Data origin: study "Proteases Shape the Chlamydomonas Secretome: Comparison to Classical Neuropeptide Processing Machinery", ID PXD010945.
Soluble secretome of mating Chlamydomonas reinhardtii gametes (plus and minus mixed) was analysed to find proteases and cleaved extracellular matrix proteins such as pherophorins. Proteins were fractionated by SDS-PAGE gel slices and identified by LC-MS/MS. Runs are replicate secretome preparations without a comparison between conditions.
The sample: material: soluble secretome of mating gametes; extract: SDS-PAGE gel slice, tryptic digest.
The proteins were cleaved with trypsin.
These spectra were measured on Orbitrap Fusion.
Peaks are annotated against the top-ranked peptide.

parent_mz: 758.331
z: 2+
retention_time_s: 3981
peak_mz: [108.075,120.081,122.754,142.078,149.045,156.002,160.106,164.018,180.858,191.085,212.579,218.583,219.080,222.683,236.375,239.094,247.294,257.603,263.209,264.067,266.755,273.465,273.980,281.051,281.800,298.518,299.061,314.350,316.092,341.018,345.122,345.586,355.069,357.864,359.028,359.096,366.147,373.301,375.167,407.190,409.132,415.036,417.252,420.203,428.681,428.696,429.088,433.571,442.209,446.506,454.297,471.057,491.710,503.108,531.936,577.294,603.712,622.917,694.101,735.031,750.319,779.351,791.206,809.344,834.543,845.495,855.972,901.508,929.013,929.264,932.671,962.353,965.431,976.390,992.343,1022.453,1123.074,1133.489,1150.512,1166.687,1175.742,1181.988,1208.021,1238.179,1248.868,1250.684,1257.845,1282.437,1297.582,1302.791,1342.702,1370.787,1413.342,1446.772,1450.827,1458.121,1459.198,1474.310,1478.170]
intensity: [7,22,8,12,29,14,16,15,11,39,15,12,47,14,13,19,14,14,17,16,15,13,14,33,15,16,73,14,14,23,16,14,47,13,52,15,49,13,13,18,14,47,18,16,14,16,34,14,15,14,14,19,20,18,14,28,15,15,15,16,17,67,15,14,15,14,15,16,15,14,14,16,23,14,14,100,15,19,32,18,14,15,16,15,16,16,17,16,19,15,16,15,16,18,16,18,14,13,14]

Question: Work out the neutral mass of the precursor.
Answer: 1514.647 Da, where the mass equals 2 times (m/z − 1.00728).

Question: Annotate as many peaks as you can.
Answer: 577.29 [y5], 779.35 [y7 +SD], 965.43 [y8 +W], 1022.45 [y9 +G], 1150.51 [y10 +Q], 1297.58 [y11 +F], 219.08 [b2 +M[Oxidation]A], 366.15 [b3 +F], 1133.49 [y10-NH3], 191.09 [a2], 120.08 [F immonium]

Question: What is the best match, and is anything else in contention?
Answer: M[Oxidation]AFQGWSDSEVSR
Conf.: 0.99